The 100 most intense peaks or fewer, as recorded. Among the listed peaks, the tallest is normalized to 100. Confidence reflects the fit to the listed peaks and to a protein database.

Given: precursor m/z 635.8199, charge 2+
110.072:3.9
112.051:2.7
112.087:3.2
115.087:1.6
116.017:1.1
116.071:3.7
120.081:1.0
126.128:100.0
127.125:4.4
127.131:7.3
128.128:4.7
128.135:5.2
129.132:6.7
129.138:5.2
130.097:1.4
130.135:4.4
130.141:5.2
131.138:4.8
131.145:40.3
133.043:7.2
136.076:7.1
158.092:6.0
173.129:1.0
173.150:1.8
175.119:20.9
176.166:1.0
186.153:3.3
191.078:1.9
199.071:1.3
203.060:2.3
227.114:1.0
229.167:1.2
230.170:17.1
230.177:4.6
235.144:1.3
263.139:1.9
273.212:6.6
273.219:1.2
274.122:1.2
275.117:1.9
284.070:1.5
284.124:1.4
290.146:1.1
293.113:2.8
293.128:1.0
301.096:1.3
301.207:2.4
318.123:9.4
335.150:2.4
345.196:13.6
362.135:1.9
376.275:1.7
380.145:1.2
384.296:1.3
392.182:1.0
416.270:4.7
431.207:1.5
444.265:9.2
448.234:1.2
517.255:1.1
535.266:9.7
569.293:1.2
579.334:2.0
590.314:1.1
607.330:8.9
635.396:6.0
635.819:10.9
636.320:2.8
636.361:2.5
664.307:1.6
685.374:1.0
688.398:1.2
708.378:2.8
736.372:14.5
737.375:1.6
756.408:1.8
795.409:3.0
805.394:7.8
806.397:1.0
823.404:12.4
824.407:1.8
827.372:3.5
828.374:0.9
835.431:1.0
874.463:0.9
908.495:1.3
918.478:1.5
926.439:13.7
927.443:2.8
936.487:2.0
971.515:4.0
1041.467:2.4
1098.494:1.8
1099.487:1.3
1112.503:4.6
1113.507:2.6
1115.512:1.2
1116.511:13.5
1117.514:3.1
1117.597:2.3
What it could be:
* [TMT6plex]-DVYESLC[Carbamidomethyl]R | very strong, 99%
Mods: a TMT 6/10/11-plex tag on the N-terminus and carbamidomethylation on C7; Theoretical neutral mass: 1269.6226 Da; Precursor error: +2.1 ppm; Explained intensity: 79%; Bond coverage: 7 of 7; From protein: Prolyl 4-hydroxylase subunit alpha-2 (P4HA2, O15460); Protein positions: 288-295; Residues the ladder does not order: none
Peak identities: imm. R-NH3 at 112.087, reporter ion at 126.128, reporter ion at 127.125, reporter ion at 127.131, reporter ion at 128.128, reporter ion at 128.135, reporter ion at 129.132, reporter ion at 129.138, reporter ion at 130.135, reporter ion at 130.141, reporter ion at 131.138, reporter ion at 131.145, imm. C(cam) at 133.043, imm. Y at 136.076, y1-NH3 at 158.092, y1 at 175.119, tag ion at 230.170, int. VY-CO at 235.144, int. VY at 263.139, int. LC[Carbamidomethyl] at 274.122, int. YE at 293.113, y2-NH3 at 318.123, y2 at 335.150, b1 at 345.196, int. YES-H2O at 362.135, int. YES at 380.145, int. VYE at 392.182, a2 at 416.270, y3-NH3 at 431.207, b2 at 444.265, y3 at 448.234, y4-H2O at 517.255, y4 at 535.266, a3 at 579.334, b3 at 607.330, prec++ at 635.819, prec++ iso1 at 636.320, y5 at 664.307, a4 at 708.378, b4 at 736.372, b4 iso1 at 737.375, a5 at 795.409, b5-H2O at 805.394, b5-H2O iso1 at 806.397, b5 at 823.404, b5 iso1 at 824.407, y6 at 827.372, y6 iso1 at 828.374, a6 at 908.495, b6-H2O at 918.478, y7 at 926.439, y7 iso1 at 927.443, b6 at 936.487

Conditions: Source species: Homo sapiens. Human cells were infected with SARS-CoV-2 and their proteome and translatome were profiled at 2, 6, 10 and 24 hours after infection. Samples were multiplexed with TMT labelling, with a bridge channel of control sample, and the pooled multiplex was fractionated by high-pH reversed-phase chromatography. Sample details: run type: fraction series; material: cells; fraction: 2. The protease used was trypsin. Which instrument and fragmentation? Q Exactive HF and HCD.